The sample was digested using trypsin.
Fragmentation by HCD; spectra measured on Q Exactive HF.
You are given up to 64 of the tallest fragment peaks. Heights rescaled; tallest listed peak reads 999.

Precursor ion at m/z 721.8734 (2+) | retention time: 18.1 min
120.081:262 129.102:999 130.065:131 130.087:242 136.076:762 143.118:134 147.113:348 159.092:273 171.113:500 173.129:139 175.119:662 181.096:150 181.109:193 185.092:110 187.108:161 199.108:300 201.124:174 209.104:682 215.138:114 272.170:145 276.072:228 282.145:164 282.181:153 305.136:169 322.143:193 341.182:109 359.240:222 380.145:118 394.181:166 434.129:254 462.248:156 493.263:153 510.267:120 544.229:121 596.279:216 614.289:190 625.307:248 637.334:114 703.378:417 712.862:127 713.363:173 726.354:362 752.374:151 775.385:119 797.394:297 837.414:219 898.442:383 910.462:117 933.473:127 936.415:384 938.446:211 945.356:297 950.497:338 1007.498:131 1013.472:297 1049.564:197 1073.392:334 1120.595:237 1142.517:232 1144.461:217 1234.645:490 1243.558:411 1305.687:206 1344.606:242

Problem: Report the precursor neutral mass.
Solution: Taking the proton mass 1.00728 off the m/z and then multiplying by 2 gives 1441.732 Da.

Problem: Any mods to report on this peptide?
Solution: No modifications to list.

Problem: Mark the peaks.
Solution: 175.119: y1 +R, 359.240: y3 +AL, 637.334: y5 +YD, 837.414: y7 +AE, 950.497: y8 +L, 1049.564: y9 +V, 1120.595: y10 +A, 1234.645: y11 +N, 1305.687: y12 +A, 209.104: b2 +HA, 394.181: b4 +NA, 933.473: y8-NH3, 305.136: b3-H2O, 181.109: a2, 712.862: prec-H2O(2+), 713.363: prec-NH3(2+), 136.076: imm Y

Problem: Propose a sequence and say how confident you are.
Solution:
- HANAVLAEYDALR: 99%

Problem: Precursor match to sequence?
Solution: +0.6 ppm, based on a calculated m/z of 721.8730.

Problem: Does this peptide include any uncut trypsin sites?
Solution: Missed sites: 0.

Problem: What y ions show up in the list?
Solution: y1, y3, y5, y7, y8, y9, y10, y11 and y12.